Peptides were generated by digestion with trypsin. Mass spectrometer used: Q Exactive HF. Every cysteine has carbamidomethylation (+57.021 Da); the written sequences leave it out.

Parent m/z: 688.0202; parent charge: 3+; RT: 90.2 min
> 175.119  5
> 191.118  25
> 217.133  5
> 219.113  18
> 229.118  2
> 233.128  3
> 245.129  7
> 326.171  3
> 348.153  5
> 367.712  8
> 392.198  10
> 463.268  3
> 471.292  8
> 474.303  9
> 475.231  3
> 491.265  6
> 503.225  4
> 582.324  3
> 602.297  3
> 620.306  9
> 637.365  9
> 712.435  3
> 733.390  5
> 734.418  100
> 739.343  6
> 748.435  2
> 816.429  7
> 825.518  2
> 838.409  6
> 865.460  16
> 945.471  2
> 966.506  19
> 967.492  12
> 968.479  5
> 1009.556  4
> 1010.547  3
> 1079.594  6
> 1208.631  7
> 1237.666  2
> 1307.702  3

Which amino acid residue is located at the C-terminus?
R, that is, arginine.

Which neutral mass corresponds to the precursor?
Mass (neutral) 2061.039 Da, computed as (m/z − 1.00728) × 3.

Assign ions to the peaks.
175.119 [y1], 474.303 [y4], 637.365 [y5], 734.418 [y6], 367.712 [y6++], 865.460 [y7], 966.506 [y8], 1079.594 [y9], 1208.631 [y10], 1307.702 [y11], 219.113 [b2], 348.153 [b3], 191.118 [a2], 229.118 [internal-VE]

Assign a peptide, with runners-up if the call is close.
AFQ(deam)P(ox)FFVELTMPYSVIR
Confidence: high

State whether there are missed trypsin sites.
No site was missed.

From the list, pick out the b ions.
b2 and b3.

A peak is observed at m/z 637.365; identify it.
The peak at m/z 637.365 is y5: the last 5 residues (YSVIR), charge 1+.

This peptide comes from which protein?
Pregnancy zone protein (PZP, P20742), residues 794 to 810; it is shared, with other genes numbering 1.